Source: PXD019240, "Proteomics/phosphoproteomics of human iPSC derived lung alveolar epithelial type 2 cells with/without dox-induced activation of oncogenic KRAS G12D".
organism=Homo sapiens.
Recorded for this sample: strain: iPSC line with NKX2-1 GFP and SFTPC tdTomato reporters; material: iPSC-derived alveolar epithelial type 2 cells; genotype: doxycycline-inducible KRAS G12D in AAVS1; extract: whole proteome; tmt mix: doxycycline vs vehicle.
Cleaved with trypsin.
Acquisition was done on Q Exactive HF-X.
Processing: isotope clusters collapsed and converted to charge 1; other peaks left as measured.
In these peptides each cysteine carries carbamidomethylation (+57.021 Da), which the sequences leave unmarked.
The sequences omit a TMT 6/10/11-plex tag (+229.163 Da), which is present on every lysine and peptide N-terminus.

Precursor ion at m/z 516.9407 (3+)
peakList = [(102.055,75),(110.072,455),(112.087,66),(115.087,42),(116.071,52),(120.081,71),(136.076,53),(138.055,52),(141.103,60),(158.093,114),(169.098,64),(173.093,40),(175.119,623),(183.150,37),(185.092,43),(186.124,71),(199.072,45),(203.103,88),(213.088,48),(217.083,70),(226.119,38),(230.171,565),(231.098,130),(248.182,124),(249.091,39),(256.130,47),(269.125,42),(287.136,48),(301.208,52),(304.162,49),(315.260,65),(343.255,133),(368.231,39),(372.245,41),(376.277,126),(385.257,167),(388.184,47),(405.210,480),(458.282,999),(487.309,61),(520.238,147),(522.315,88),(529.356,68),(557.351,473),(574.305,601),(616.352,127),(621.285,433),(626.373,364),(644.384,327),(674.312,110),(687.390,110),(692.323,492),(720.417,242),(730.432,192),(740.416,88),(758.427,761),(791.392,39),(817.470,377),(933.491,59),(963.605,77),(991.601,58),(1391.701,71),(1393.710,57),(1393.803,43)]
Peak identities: 175.119: y1+ | 304.162: y2+ | 405.210: y3+ | 520.238: y4+ | 621.285: y5+ | 692.323: y6+ | 791.392: y7+ | 343.255: b1+ | 458.282: b2+ | 557.351: b3+ | 644.384: b4+ | 758.427: b5+ | 158.093: y1-NH3+ | 287.136: y2-NH3+ | 388.184: y3-NH3+ | 674.312: y6-H2O+ | 626.373: b4-H2O+ | 740.416: b5-H2O+ | 315.260: a1+ | 529.356: a3+ | 730.432: a5+ | 173.093: internal AT | 199.072: internal TD-H2O | 203.103: internal TE-CO | 213.088: internal TE-H2O | 217.083: internal TD | 231.098: internal TE | 102.055: imm. E | 112.087: imm. R-NH3 | 230.171: cleaved tag
Potential peptides:
  LDVSNVATDTER (99%)
Modifications: only the fixed ones; Calculated mass: 1547.7994 Da; Precursor error: +0.6 ppm; Protein match: Lipopolysaccharide-responsive and beige-like anchor protein (LRBA, P50851); Position in protein: 1244-1255; Species: Homo sapiens; Order not shown by the fragments: none